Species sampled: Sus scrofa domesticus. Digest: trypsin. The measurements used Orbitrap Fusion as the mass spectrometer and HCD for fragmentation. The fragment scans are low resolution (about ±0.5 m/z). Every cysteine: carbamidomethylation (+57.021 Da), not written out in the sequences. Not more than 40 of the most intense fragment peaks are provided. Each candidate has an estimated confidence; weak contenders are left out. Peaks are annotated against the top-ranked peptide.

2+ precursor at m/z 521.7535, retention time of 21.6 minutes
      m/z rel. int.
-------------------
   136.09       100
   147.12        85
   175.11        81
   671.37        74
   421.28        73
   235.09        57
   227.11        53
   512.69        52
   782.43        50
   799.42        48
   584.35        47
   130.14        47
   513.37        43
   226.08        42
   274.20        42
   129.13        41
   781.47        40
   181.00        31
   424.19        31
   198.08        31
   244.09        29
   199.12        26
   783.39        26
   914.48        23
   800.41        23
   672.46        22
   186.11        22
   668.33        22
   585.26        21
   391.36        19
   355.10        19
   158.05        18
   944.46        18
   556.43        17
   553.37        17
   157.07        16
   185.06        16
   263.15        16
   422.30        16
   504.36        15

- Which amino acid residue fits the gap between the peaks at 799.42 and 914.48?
  The gap comes to 115.06. The residue that fits is aspartate (D), residue mass 115.03.

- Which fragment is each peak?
  175.11 y1
274.20 y2
421.28 y3
584.35 y4
671.37 y5
799.42 y6
914.48 y7
244.09 b2
157.07 y1-H2O
158.05 y1-NH3
391.36 y6-H2O++
226.08 b2-H2O
227.11 b2-NH3
355.10 b3-NH3
512.69 p-H2O++
136.09 imm. Y
422.30 y3 13C
585.26 y4 13C
672.46 y5 13C
800.41 y6 13C

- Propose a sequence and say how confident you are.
  QDQSYFVR
Confidence: 99%
Alternatives: nothing close

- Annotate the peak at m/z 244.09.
  The peak at m/z 244.09 is b2: the first 2 residues (QD), charge 1+.

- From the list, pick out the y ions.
  y1, y2, y3, y4, y5, y6 and y7.

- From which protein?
  Perilipin-3 (PLIN3, Q5BLZ2), residues 236 to 243; the same sequence is also encoded elsewhere (other genes: 1).